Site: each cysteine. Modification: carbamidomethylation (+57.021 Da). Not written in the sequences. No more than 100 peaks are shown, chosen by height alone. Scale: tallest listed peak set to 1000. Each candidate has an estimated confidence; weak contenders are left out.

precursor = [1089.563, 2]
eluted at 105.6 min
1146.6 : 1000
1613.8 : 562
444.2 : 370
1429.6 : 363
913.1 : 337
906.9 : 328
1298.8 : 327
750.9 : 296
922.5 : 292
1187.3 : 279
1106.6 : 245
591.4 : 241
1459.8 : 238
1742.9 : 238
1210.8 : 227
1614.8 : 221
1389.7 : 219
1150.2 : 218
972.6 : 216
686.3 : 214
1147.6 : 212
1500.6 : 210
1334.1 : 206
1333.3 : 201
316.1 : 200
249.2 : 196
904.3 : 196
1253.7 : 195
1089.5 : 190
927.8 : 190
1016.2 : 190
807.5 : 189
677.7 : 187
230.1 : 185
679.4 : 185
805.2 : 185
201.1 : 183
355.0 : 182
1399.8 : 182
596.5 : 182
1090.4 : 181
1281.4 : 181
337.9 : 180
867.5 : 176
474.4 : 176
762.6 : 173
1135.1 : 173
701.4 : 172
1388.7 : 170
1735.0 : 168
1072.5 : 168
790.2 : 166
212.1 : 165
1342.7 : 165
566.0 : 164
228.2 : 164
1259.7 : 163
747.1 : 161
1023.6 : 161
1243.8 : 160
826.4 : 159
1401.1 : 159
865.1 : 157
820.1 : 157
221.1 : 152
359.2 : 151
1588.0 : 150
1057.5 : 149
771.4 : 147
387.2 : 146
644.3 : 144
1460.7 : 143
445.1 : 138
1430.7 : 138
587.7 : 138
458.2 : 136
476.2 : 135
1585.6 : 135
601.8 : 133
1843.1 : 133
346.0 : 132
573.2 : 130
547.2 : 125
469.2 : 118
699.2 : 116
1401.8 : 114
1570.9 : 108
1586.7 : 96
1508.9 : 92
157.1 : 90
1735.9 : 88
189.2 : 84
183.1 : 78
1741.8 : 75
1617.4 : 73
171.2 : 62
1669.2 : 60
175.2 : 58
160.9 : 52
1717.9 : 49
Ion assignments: y2 at 189.2, y12 at 1259.7, y13 at 1388.7, y14 at 1459.8, y16 at 1735.0, b3 at 316.1, b4 at 444.2, b5 at 591.4, b10 at 1146.6, b13 at 1429.6, b14 at 1500.6, b15 at 1613.8, b15(2+) at 807.5, b16 at 1741.8, y2-18 at 171.2, y16-17 at 1717.9, b5-18 at 573.2, b17-18(2+) at 913.1, b4 isotope at 445.1, b10 isotope at 1147.6, b13 isotope at 1430.7, y14 isotope at 1460.7, b15 isotope at 1614.8, y16 isotope at 1735.9
Peptide: TDVQFQAEARPSVALQTFAV (0.98)
Modified residues: none; Theoretical neutral mass: 2177.1117 Da; Share of listed intensity explained: 30%; Backbone bonds with an ion: 12 of 19; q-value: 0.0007; Precursor neutral mass: 2177.111 Da; Peptide ends: one end was not made by the enzyme; Stretches of unproven order: T1-V3, A9-R10, P11-V13, T17-F18, A19-V20

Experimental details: The biological material was derived from Danio rerio. Recorded for this sample: material: extracellular vesicles. The proteins were cleaved with trypsin. Setup: LTQ Orbitrap, HCD. Fragment tolerance: 0.5 m/z.